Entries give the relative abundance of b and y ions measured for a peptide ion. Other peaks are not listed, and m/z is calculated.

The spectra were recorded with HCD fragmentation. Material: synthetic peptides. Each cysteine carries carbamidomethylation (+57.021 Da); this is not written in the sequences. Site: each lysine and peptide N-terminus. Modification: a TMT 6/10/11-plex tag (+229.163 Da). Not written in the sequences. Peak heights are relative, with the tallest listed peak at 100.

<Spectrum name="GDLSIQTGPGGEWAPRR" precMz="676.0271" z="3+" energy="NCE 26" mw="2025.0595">
<peakList>
<p mz="175.119" i="36.01" ann="y(1)+"/>
<p mz="214.640" i="11.00" ann="y(3)++"/>
<p mz="250.159" i="8.00" ann="y(4)++"/>
<p mz="287.192" i="1.00" ann="b(1)+"/>
<p mz="343.198" i="31.01" ann="y(5)++"/>
<p mz="402.219" i="33.01" ann="b(2)+"/>
<p mz="407.720" i="2.00" ann="y(6)++"/>
<p mz="428.273" i="9.00" ann="y(3)+"/>
<p mz="436.230" i="4.00" ann="y(7)++"/>
<p mz="499.310" i="6.00" ann="y(4)+"/>
<p mz="513.267" i="33.01" ann="y(9)++"/>
<p mz="515.303" i="22.00" ann="b(3)+"/>
<p mz="541.778" i="33.01" ann="y(10)++"/>
<p mz="592.302" i="18.01" ann="y(11)++"/>
<p mz="602.335" i="100.00" ann="b(4)+"/>
<p mz="656.331" i="6.00" ann="y(12)++"/>
<p mz="685.389" i="12.00" ann="y(5)+"/>
<p mz="712.873" i="5.00" ann="y(13)++"/>
<p mz="715.419" i="64.99" ann="b(5)+"/>
<p mz="756.389" i="5.00" ann="y(14)++"/>
<p mz="812.931" i="37.01" ann="y(15)++"/>
<p mz="814.432" i="4.00" ann="y(6)+"/>
<p mz="843.477" i="37.01" ann="b(6)+"/>
<p mz="870.445" i="7.00" ann="y(16)++"/>
<p mz="871.453" i="5.00" ann="y(7)+"/>
<p mz="926.481" i="36.01" ann="b(16)++"/>
<p mz="928.475" i="8.00" ann="y(8)+"/>
<p mz="944.525" i="18.01" ann="b(7)+"/>
<p mz="1001.547" i="25.00" ann="b(8)+"/>
<p mz="1025.528" i="16.00" ann="y(9)+"/>
<p mz="1082.549" i="15.00" ann="y(10)+"/>
<p mz="1155.621" i="2.00" ann="b(10)+"/>
<p mz="1183.597" i="12.00" ann="y(11)+"/>
<p mz="1212.642" i="2.00" ann="b(11)+"/>
<p mz="1311.655" i="4.00" ann="y(12)+"/>
<p mz="1341.685" i="10.00" ann="b(12)+"/>
</peakList>
</Spectrum>

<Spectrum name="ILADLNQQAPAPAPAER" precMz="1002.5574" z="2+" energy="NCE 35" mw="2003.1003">
<peakList>
<p mz="175.119" i="33.01" ann="y(1)+"/>
<p mz="304.162" i="3.00" ann="y(2)+"/>
<p mz="343.254" i="89.99" ann="b(1)+"/>
<p mz="375.199" i="1.00" ann="y(3)+"/>
<p mz="456.338" i="54.98" ann="b(2)+"/>
<p mz="472.251" i="29.00" ann="y(4)+"/>
<p mz="527.375" i="26.00" ann="b(3)+"/>
<p mz="543.289" i="4.00" ann="y(5)+"/>
<p mz="640.341" i="31.01" ann="y(6)+"/>
<p mz="642.402" i="100.00" ann="b(4)+"/>
<p mz="711.378" i="5.00" ann="y(7)+"/>
<p mz="755.486" i="23.00" ann="b(5)+"/>
<p mz="808.431" i="54.98" ann="y(8)+"/>
<p mz="869.529" i="23.00" ann="b(6)+"/>
<p mz="879.468" i="28.00" ann="y(9)+"/>
<p mz="997.588" i="20.00" ann="b(7)+"/>
<p mz="1007.527" i="12.00" ann="y(10)+"/>
<p mz="1125.646" i="26.00" ann="b(8)+"/>
<p mz="1135.585" i="11.00" ann="y(11)+"/>
<p mz="1196.684" i="23.00" ann="b(9)+"/>
<p mz="1249.628" i="20.00" ann="y(12)+"/>
<p mz="1362.712" i="50.98" ann="y(13)+"/>
<p mz="1477.739" i="18.01" ann="y(14)+"/>
<p mz="1548.776" i="25.00" ann="y(15)+"/>
<p mz="1661.861" i="31.01" ann="y(16)+"/>
<p mz="1829.996" i="6.00" ann="b(16)+"/>
</peakList>
</Spectrum>

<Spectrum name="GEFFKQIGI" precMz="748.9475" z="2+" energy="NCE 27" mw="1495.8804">
<peakList>
<p mz="416.234" i="11.00" ann="b(2)+"/>
<p mz="534.318" i="10.00" ann="b(5)++"/>
<p mz="563.303" i="6.00" ann="b(3)+"/>
<p mz="598.347" i="38.99" ann="b(6)++"/>
<p mz="654.889" i="100.00" ann="b(7)++"/>
<p mz="683.400" i="28.00" ann="b(8)++"/>
<p mz="710.371" i="6.00" ann="b(4)+"/>
<p mz="787.524" i="6.00" ann="y(5)+"/>
<p mz="934.592" i="6.00" ann="y(6)+"/>
<p mz="1081.661" i="10.00" ann="y(7)+"/>
<p mz="1210.703" i="3.00" ann="y(8)+"/>
</peakList>
</Spectrum>

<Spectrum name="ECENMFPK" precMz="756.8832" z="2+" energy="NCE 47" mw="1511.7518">
<peakList>
<p mz="359.213" i="64.99" ann="b(1)+"/>
<p mz="376.276" i="43.99" ann="y(1)+"/>
<p mz="473.328" i="100.00" ann="y(2)+"/>
<p mz="519.243" i="34.01" ann="b(2)+"/>
<p mz="620.397" i="8.00" ann="y(3)+"/>
<p mz="648.286" i="50.00" ann="b(3)+"/>
<p mz="751.437" i="1.00" ann="y(4)+"/>
<p mz="762.329" i="93.99" ann="b(4)+"/>
<p mz="893.369" i="15.00" ann="b(5)+"/>
<p mz="1040.438" i="2.00" ann="b(6)+"/>
</peakList>
</Spectrum>

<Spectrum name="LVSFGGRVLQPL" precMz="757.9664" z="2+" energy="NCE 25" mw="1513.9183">
<peakList>
<p mz="132.102" i="2.00" ann="y(1)+"/>
<p mz="229.155" i="56.01" ann="y(2)+"/>
<p mz="343.254" i="37.01" ann="b(1)+"/>
<p mz="357.213" i="5.00" ann="y(3)+"/>
<p mz="442.323" i="29.00" ann="b(2)+"/>
<p mz="473.787" i="5.00" ann="b(7)++"/>
<p mz="523.321" i="4.00" ann="b(8)++"/>
<p mz="529.355" i="8.00" ann="b(3)+"/>
<p mz="579.863" i="7.00" ann="b(9)++"/>
<p mz="643.893" i="100.00" ann="b(10)++"/>
<p mz="676.423" i="5.00" ann="b(4)+"/>
<p mz="692.419" i="8.00" ann="b(11)++"/>
<p mz="725.467" i="5.00" ann="y(6)+"/>
<p mz="733.445" i="2.00" ann="b(5)+"/>
<p mz="782.488" i="2.00" ann="y(7)+"/>
<p mz="839.510" i="7.00" ann="y(8)+"/>
<p mz="946.567" i="1.00" ann="b(7)+"/>
<p mz="986.578" i="4.00" ann="y(9)+"/>
<p mz="1073.610" i="13.00" ann="y(10)+"/>
<p mz="1158.720" i="3.00" ann="b(9)+"/>
<p mz="1172.679" i="13.00" ann="y(11)+"/>
<p mz="1286.778" i="12.00" ann="b(10)+"/>
</peakList>
</Spectrum>

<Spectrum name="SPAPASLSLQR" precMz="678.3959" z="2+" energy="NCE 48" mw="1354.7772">
<peakList>
<p mz="175.119" i="100.00" ann="y(1)+"/>
<p mz="303.178" i="17.00" ann="y(2)+"/>
<p mz="317.202" i="95.02" ann="b(1)+"/>
<p mz="352.208" i="5.00" ann="y(6)++"/>
<p mz="414.255" i="8.00" ann="b(2)+"/>
<p mz="416.262" i="10.00" ann="y(3)+"/>
<p mz="436.253" i="3.00" ann="y(8)++"/>
<p mz="485.292" i="100.00" ann="b(3)+"/>
<p mz="503.294" i="15.00" ann="y(4)+"/>
<p mz="520.298" i="2.00" ann="y(10)++"/>
<p mz="582.345" i="3.00" ann="b(4)+"/>
<p mz="616.378" i="7.00" ann="y(5)+"/>
<p mz="653.382" i="26.00" ann="b(5)+"/>
<p mz="703.410" i="13.00" ann="y(6)+"/>
<p mz="740.414" i="28.00" ann="b(6)+"/>
<p mz="774.447" i="11.00" ann="y(7)+"/>
<p mz="853.498" i="7.00" ann="b(7)+"/>
<p mz="871.500" i="17.00" ann="y(8)+"/>
<p mz="940.530" i="5.00" ann="b(8)+"/>
<p mz="942.537" i="5.00" ann="y(9)+"/>
<p mz="1039.589" i="16.00" ann="y(10)+"/>
</peakList>
</Spectrum>

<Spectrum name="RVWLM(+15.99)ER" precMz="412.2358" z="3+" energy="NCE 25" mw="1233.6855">
<peakList>
<p mz="175.119" i="100.00" ann="y(1)+"/>
<p mz="193.639" i="14.00" ann="b(1)++"/>
<p mz="243.174" i="5.00" ann="b(2)++"/>
<p mz="282.644" i="3.00" ann="y(4)++"/>
<p mz="304.162" i="8.00" ann="y(2)+"/>
<p mz="336.213" i="6.00" ann="b(3)++"/>
<p mz="375.684" i="1.00" ann="y(5)++"/>
<p mz="392.755" i="11.00" ann="b(4)++"/>
<p mz="451.197" i="26.00" ann="y(3)+"/>
<p mz="466.273" i="18.99" ann="b(5)++"/>
<p mz="530.794" i="79.00" ann="b(6)++"/>
<p mz="564.281" i="20.00" ann="y(4)+"/>
<p mz="750.360" i="4.00" ann="y(5)+"/>
<p mz="849.429" i="2.00" ann="y(6)+"/>
</peakList>
</Spectrum>

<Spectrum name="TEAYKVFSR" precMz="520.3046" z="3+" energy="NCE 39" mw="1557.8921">
<peakList>
<p mz="175.119" i="89.99" ann="y(1)+"/>
<p mz="262.151" i="11.00" ann="y(2)+"/>
<p mz="331.218" i="22.00" ann="b(1)+"/>
<p mz="409.219" i="11.00" ann="y(3)+"/>
<p mz="460.260" i="46.00" ann="b(2)+"/>
<p mz="508.288" i="18.99" ann="y(4)+"/>
<p mz="514.808" i="5.00" ann="y(6)++"/>
<p mz="526.313" i="100.00" ann="b(5)++"/>
<p mz="531.298" i="50.98" ann="b(3)+"/>
<p mz="550.327" i="17.00" ann="y(7)++"/>
<p mz="575.847" i="23.00" ann="b(6)++"/>
<p mz="614.848" i="13.00" ann="y(8)++"/>
<p mz="649.381" i="9.00" ann="b(7)++"/>
<p mz="692.897" i="21.00" ann="b(8)++"/>
<p mz="694.361" i="36.01" ann="b(4)+"/>
</peakList>
</Spectrum>

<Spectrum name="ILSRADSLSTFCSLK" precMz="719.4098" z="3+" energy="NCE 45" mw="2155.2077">
<peakList>
<p mz="343.254" i="68.02" ann="b(1)+"/>
<p mz="350.239" i="14.00" ann="b(4)++"/>
<p mz="376.276" i="100.00" ann="y(1)+"/>
<p mz="385.758" i="3.00" ann="b(5)++"/>
<p mz="443.271" i="60.99" ann="b(6)++"/>
<p mz="456.338" i="46.00" ann="b(2)+"/>
<p mz="486.787" i="12.00" ann="b(7)++"/>
<p mz="489.360" i="37.99" ann="y(2)+"/>
<p mz="543.370" i="18.99" ann="b(3)+"/>
<p mz="576.392" i="46.00" ann="y(3)+"/>
<p mz="586.845" i="8.00" ann="b(9)++"/>
<p mz="637.369" i="8.00" ann="b(10)++"/>
<p mz="699.471" i="6.00" ann="b(4)+"/>
<p mz="710.904" i="5.00" ann="b(11)++"/>
<p mz="736.422" i="33.01" ann="y(4)+"/>
<p mz="770.509" i="2.00" ann="b(5)+"/>
<p mz="790.919" i="1.00" ann="b(12)++"/>
<p mz="883.491" i="15.00" ann="y(5)+"/>
<p mz="885.536" i="26.00" ann="b(6)+"/>
<p mz="972.568" i="7.00" ann="b(7)+"/>
<p mz="984.539" i="6.00" ann="y(6)+"/>
<p mz="1071.571" i="8.00" ann="y(7)+"/>
<p mz="1085.652" i="2.00" ann="b(8)+"/>
<p mz="1172.684" i="3.00" ann="b(9)+"/>
<p mz="1271.687" i="2.00" ann="y(9)+"/>
<p mz="1273.731" i="3.00" ann="b(10)+"/>
<p mz="1457.751" i="2.00" ann="y(11)+"/>
</peakList>
</Spectrum>

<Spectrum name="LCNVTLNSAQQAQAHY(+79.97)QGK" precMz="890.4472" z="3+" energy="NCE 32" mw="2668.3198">
<peakList>
<p mz="343.254" i="17.00" ann="b(1)+"/>
<p mz="376.276" i="40.99" ann="y(1)+"/>
<p mz="433.297" i="33.01" ann="y(2)+"/>
<p mz="471.226" i="100.00" ann="y(5)++"/>
<p mz="506.744" i="58.98" ann="y(6)++"/>
<p mz="561.356" i="60.01" ann="y(3)+"/>
<p mz="570.774" i="14.00" ann="y(7)++"/>
<p mz="606.292" i="36.01" ann="y(8)++"/>
<p mz="716.396" i="35.01" ann="b(4)+"/>
<p mz="769.869" i="14.00" ann="y(11)++"/>
<p mz="804.385" i="71.00" ann="y(4)+"/>
<p mz="813.385" i="23.00" ann="y(12)++"/>
<p mz="817.444" i="46.00" ann="b(5)+"/>
<p mz="930.528" i="35.01" ann="b(6)+"/>
<p mz="933.478" i="24.00" ann="b(15)++"/>
<p mz="941.444" i="49.00" ann="y(5)+"/>
<p mz="1012.481" i="37.99" ann="y(6)+"/>
<p mz="1044.571" i="32.01" ann="b(7)+"/>
<p mz="1131.603" i="22.00" ann="b(8)+"/>
<p mz="1202.640" i="34.01" ann="b(9)+"/>
<p mz="1330.699" i="21.00" ann="b(10)+"/>
</peakList>
</Spectrum>